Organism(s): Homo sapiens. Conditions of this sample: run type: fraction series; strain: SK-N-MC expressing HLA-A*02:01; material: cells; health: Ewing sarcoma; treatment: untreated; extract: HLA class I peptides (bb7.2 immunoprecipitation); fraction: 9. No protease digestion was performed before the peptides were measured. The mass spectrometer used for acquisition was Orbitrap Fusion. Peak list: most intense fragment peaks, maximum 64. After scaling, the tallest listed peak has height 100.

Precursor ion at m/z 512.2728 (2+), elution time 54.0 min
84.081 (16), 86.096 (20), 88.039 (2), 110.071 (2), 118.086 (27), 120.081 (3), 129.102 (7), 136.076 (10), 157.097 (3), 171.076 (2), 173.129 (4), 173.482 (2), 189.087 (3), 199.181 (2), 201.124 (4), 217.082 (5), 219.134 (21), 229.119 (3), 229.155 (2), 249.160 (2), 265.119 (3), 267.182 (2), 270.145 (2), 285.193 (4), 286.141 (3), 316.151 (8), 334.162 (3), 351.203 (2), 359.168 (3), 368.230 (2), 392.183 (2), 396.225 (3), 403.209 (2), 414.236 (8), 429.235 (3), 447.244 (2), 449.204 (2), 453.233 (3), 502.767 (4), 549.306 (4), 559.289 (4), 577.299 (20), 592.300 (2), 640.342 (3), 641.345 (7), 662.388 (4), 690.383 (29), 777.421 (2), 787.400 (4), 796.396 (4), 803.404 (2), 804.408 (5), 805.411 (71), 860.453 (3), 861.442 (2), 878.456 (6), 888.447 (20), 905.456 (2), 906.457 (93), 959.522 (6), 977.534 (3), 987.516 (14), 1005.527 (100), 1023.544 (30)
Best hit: KGVEYLDTV, firm
Modified residues: none; Chemical formula: C46H74N10O16; Calculated monoisotopic mass: 1022.5284 Da; Precursor mass error: +2.6 ppm; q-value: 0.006; Source protein: Very long chain fatty acid elongase 4 (ELOVL4, Q9GZR5); Residues: 135-143; Protein's organism: Homo sapiens; Precursor neutral mass: 1022.531 Da; Order not shown by the fragments: K1-V3
Identified fragments:
84.081: imm K-NH3
86.096: imm L/I
88.039: imm D
118.086: y1
129.102: int(GV-CO)
136.076: imm Y
157.097: int(GV)
189.087: int(DT-CO)
201.124: y2-H2O
217.082: int(DT)
219.134: y2
229.119: int(VE)
267.182: b3-H2O
285.193: b3
286.141: int(GVE)
316.151: y3-H2O
334.162: y3
392.183: int(VEY)
396.225: b4-H2O
403.209: b7++
414.236: b4
429.235: y4-H2O
447.244: y4
449.204: int(GVEY)
549.306: a5
559.289: b5-H2O
577.299: b5
592.300: y5-H2O
662.388: a6
690.383: b6
777.421: a7
787.400: b7-H2O
805.411: b7
888.447: b8-H2O
906.457: b8
1023.544: p